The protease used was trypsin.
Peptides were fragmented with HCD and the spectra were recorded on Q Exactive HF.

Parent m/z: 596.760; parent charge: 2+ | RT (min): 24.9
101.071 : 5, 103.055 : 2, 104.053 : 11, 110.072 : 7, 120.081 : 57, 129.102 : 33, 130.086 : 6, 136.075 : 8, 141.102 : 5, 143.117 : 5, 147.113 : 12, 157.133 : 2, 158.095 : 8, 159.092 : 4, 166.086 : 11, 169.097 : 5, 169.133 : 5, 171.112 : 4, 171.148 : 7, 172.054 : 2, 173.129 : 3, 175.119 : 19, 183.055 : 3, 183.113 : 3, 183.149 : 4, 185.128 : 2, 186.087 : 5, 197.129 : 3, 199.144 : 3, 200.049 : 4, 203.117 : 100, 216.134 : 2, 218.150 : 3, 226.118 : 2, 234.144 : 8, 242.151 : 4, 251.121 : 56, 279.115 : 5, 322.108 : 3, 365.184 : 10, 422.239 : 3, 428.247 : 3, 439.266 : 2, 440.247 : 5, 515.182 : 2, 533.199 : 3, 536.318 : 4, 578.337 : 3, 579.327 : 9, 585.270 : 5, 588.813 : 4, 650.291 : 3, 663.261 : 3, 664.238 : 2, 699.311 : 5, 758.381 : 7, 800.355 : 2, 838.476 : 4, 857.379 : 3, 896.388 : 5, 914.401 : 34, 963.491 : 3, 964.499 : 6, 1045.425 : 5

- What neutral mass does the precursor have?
  The calculation (m/z − 1.00728) × 2 returns 1191.505 Da.

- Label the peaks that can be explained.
  y(1): 147.113
y(2): 234.144
y(3): 365.184
y(5): 585.270
y(6): 699.311
y(7): 800.355
y(8): 857.379
y(9): 914.401
b(2): 279.115
y(1)-18: 129.102
y(1)-17: 130.086
y(2)-18: 216.134
y(9)-18: 896.388
a(2): 251.121
imm. M: 104.053
imm. F: 120.081
imm. Y: 136.075

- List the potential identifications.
  FMGGTNGYMSK
Confidence: confident

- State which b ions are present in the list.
  b2.

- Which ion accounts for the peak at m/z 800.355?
  The ion y(7) gives the peak at m/z 800.355; it corresponds to the last 7 residues (TNGYMSK), charge 1+.